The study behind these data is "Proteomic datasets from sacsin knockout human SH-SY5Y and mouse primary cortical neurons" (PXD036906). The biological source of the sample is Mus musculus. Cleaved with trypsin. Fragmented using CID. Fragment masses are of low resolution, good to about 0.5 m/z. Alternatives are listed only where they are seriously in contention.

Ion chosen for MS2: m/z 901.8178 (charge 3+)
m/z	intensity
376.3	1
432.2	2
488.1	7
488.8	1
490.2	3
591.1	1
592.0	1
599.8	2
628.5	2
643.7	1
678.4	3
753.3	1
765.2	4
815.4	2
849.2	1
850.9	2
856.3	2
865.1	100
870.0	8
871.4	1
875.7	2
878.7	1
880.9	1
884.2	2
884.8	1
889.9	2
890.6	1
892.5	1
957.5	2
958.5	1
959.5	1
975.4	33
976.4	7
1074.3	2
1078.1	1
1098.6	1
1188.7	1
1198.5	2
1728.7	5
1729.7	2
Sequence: [TMT6plex]-TTPGAQVSNLGMENVPLSSTNK[TMT6plex] (99%)
Mass error: +0.0 ppm
Bond coverage: 8 of 21
Protein match: Spermatogenesis-associated serine-rich protein 2 (Spats2, Q8K1N4)
Location: 211-232
Organism: Mus musculus
Order taken from the database: T1-T2, P3-V7, S8-L10, G11-N14, P16-L17, S19-T20, N21-K22
Peak identities:
| m/z | ion |
|---|---|
| 490.2 | y2 |
| 678.4 | y4 |
| 765.2 | y5 |
| 975.4 | y7 |
| 488.1 | y7++ |
| 432.2 | b2 |
| 884.2 | b7 |
| 1198.5 | b10 |
| 599.8 | b10++ |
| 815.4 | b14++ |
| 1728.7 | b15 |
| 865.1 | b15++ |
| 976.4 | y7 isotope |
| 1729.7 | b15 isotope |